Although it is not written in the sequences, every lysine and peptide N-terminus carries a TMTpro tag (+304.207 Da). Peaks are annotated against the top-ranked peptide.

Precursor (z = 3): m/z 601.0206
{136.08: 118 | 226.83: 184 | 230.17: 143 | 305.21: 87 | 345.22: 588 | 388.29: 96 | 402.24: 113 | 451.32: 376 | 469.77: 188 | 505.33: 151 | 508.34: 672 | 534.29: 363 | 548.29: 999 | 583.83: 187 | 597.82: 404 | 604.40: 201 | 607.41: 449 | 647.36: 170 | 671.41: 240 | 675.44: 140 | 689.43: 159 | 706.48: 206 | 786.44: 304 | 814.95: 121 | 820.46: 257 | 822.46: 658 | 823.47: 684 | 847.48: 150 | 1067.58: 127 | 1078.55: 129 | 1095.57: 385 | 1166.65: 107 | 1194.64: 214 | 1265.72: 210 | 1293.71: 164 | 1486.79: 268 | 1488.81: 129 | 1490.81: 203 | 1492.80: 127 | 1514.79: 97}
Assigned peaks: y1 +K at 451.32; y2 +G at 508.34; y3 +V at 607.41; y4 +V at 706.48; b3 +RID at 689.43; b3++ at 345.22; b4++ +N at 402.24; b6 +YE at 1095.57; b6++ at 548.29; b7 +V at 1194.64; b7++ at 597.82; b8 +V at 1293.71; b8++ at 647.36; b4-NH3 at 786.44; b6-NH3 at 1078.55; a6 at 1067.58; a7 at 1166.65; a8 at 1265.72; imm(Y) at 136.08; whole tag at 305.21
Suggested sequence: RIDNYEVVGK
Estimated probability: 99%
Chemical formula: C68[13C]14H135N17[15N]4O23
Calculated monoisotopic mass: 1800.0391 Da
Precursor error: +0.5 ppm
Matched intensity: 57%
Backbone bonds with an ion: 6 of 9
Measured neutral mass: 1800.040 Da
Stretches of unproven order: R1-D3, Y5-E6

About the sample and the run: Digestion protease: trypsin. The instrument used was Orbitrap Fusion Lumos.